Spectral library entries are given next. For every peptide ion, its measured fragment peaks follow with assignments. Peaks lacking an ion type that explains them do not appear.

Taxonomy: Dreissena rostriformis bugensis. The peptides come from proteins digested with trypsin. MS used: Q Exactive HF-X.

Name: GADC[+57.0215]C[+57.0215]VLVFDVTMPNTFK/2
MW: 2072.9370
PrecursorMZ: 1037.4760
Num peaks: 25
101.071 5 a2+
120.081 11 immonium F
129.102 14 y1-H2O+
133.043 5 immonium C(cam)
147.113 7 y1+
185.165 5 internal VL-CO
212.103 7 internal PN
213.160 5 internal VL
313.151 9 internal PNT
321.069 9 internal C[+57.0215]C[+57.0215]
404.125 11 b4+
420.137 17 internal C[+57.0215]C[+57.0215]V
436.097 6 internal DC[+57.0215]C[+57.0215]
588.305 6 y5-H2O+
589.300 10 y5-NH3+
606.324 100 y5+
663.221 10 b6+
737.361 15 y6+
776.306 11 b7+
838.411 18 y7+
937.473 11 y8+
1052.513 17 y9+
1199.574 38 y10+
1298.640 24 y11+
1411.721 14 y12+
P(correct): 0.99